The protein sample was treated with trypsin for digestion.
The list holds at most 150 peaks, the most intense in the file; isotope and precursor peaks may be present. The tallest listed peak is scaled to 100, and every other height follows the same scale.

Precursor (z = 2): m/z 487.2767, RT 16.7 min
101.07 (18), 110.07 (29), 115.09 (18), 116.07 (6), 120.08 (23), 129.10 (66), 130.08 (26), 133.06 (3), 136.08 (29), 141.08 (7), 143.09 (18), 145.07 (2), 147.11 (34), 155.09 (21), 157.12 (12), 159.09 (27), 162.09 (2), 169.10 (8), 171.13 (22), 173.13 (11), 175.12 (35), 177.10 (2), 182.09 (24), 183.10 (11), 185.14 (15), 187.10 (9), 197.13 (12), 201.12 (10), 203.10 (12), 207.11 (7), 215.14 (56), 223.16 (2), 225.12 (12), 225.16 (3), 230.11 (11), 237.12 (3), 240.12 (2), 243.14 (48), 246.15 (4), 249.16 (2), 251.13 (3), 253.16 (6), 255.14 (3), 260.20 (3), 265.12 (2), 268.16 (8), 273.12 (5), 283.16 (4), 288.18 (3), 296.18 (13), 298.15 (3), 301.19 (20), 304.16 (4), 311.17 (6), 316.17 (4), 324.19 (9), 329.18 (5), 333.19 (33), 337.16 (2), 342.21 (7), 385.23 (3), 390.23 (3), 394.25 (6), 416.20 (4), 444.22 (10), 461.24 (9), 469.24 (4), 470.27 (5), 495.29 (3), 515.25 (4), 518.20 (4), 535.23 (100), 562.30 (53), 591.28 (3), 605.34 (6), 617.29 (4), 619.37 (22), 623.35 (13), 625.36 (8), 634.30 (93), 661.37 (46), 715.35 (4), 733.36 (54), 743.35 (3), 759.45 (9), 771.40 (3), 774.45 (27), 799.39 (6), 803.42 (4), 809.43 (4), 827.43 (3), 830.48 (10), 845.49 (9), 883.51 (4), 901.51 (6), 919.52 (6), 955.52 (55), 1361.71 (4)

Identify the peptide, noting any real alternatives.
QAIVTQWK (high)

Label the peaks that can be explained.
y1	147.11
imm. W	159.09
b2-H2O	182.09
internal VTQ-H2O	311.17
y2-NH3	316.17
internal VTQ	329.18
y2	333.19
b4-H2O	394.25
internal TQW	416.20
y3-NH3	444.22
y3	461.24
b5-H2O	495.29
y4	562.30
b6-H2O	623.35
y5	661.37
y6	774.45
b7-H2O	809.43
b7	827.43
y7	845.49

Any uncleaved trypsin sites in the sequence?
Zero.

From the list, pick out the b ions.
b7.

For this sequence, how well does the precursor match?
The computed m/z is 487.2769; the error is therefore -0.4 ppm.